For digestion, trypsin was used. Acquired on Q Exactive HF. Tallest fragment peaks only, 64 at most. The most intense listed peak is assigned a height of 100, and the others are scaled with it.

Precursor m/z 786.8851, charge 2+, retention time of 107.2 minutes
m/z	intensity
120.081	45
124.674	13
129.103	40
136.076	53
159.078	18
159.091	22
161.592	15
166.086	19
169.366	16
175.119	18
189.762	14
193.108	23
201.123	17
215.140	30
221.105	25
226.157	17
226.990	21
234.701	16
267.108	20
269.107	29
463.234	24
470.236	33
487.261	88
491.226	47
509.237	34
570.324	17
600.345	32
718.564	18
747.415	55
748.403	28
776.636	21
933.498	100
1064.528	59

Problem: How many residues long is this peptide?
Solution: 12 residues in total.

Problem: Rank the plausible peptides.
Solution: ELEHMWFIPQSR, confident, 99%

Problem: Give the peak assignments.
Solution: Imm-F = 120.081 | Imm-W = 159.091 | y1 = 175.119 | a2 = 215.140 | int EH = 267.108 | int HM = 269.107 | y4-NH3 = 470.236 | y4 = 487.261 | b4-H2O = 491.226 | b4 = 509.237 | y5 = 600.345 | y6 = 747.415 | y7 = 933.498 | y8 = 1064.528

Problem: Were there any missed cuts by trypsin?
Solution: There are none.

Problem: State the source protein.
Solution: Uncharacterized protein (PMI2919, B4EZM1, Proteus mirabilis), residues 412 to 423.

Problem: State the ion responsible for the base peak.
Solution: That peak, m/z 933.498, is y7: the last 7 residues (WFIPQSR), charge 1+.

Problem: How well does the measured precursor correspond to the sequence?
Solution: The computed m/z is 786.8850; the error is therefore +0.1 ppm.